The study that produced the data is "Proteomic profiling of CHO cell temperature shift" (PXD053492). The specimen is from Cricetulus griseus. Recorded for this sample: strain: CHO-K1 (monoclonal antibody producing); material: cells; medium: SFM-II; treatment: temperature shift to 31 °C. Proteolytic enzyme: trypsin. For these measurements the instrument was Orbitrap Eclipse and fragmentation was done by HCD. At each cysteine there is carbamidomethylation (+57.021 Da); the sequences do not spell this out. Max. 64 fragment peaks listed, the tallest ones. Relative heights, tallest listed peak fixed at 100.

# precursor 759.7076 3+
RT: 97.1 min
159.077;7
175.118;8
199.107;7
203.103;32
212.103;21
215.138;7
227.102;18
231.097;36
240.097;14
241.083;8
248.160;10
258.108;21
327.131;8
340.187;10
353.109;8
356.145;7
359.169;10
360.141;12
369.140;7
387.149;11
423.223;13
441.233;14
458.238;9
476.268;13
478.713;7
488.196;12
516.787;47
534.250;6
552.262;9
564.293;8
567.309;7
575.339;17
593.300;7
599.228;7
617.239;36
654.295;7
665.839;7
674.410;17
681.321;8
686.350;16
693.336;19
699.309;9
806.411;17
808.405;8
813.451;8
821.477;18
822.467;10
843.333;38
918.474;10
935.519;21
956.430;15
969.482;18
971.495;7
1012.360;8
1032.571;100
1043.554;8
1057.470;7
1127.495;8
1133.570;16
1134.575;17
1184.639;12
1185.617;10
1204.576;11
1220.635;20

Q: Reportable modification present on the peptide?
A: The answer is no.

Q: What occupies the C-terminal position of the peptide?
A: K, lysine.

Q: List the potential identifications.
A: TEEQEPELTSTPNFVVEVTK
Conf.: very high
Other possibilities: -

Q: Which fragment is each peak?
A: 199.107 (internal TP), 203.103 (a2), 212.103 (internal PN), 215.138 (internal LT), 227.102 (internal EP), 231.097 (b2), 240.097 (internal EQ-H2O), 248.160 (y2), 258.108 (internal EQ), 340.187 (internal PEL), 356.145 (internal EPE), 359.169 (internal PNF), 360.141 (b3), 369.140 (internal EEQ-H2O), 387.149 (internal EEQ), 441.233 (internal PELT), 458.238 (internal PNFV), 476.268 (y4), 488.196 (b4), 516.787 (y9^2), 567.309 (y10^2), 575.339 (y5), 599.228 (b5-H2O), 617.239 (b5), 674.410 (y6), 686.350 (internal PNFVVE), 821.477 (y7), 843.333 (b7), 935.519 (y8), 956.430 (b8), 1032.571 (y9), 1057.470 (b9), 1220.635 (y11)

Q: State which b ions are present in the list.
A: b2, b3, b4, b5, b7, b8 and b9.